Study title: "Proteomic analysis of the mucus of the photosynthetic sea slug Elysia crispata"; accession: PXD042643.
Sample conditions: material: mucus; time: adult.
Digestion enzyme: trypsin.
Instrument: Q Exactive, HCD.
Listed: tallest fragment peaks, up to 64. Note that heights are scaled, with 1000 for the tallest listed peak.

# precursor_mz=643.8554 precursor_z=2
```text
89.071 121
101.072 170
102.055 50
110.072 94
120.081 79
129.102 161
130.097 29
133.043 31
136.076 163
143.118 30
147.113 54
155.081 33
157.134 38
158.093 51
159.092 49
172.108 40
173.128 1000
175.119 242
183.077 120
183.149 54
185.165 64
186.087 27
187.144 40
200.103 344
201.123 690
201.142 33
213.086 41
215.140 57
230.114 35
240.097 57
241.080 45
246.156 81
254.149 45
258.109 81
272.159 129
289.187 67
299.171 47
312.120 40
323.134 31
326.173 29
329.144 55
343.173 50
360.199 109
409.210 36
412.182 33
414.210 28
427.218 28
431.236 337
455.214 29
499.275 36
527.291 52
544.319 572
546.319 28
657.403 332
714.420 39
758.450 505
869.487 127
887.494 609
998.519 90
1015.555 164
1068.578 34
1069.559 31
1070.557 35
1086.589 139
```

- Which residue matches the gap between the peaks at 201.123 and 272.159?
  Delta = 71.036; match: alanine (A) (residue mass 71.037).

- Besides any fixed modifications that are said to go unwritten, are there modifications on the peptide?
  No, nothing to report.

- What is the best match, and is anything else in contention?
  SLAQETILANAR (0.99)

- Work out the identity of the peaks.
  101.072 = imm. Q | 102.055 = imm. E | 158.093 = y1-NH3 | 172.108 = int(AQ-CO) | 173.128 = a2 | 175.119 = y1 | 186.087 = int(AN) | 187.144 = int(TI-CO) | 200.103 = int(AQ) | 201.123 = b2 | 215.140 = int(TI) | 230.114 = int(QE-CO) | 240.097 = int(QE-H2O) | 246.156 = y2 | 254.149 = b3-H2O | 258.109 = int(QE) | 272.159 = b3 | 299.171 = int(LAN) | 329.144 = int(AQE) | 343.173 = y3-NH3 | 360.199 = y3 | 414.210 = y4-NH3 | 431.236 = y4 | 499.275 = y9-H2O++ | 527.291 = y5-NH3 | 544.319 = y5 | 657.403 = y6 | 758.450 = y7 | 869.487 = y8-H2O | 887.494 = y8 | 998.519 = y9-NH3 | 1015.555 = y9 | 1068.578 = y10-H2O | 1069.559 = y10-NH3 | 1070.557 = y10-NH3 M+1 | 1086.589 = y10

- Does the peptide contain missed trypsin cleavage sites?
  No, none.

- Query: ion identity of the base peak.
  m/z 173.128 is labelled a2, which refers to the first 2 residues (SL), charge 1+, minus CO.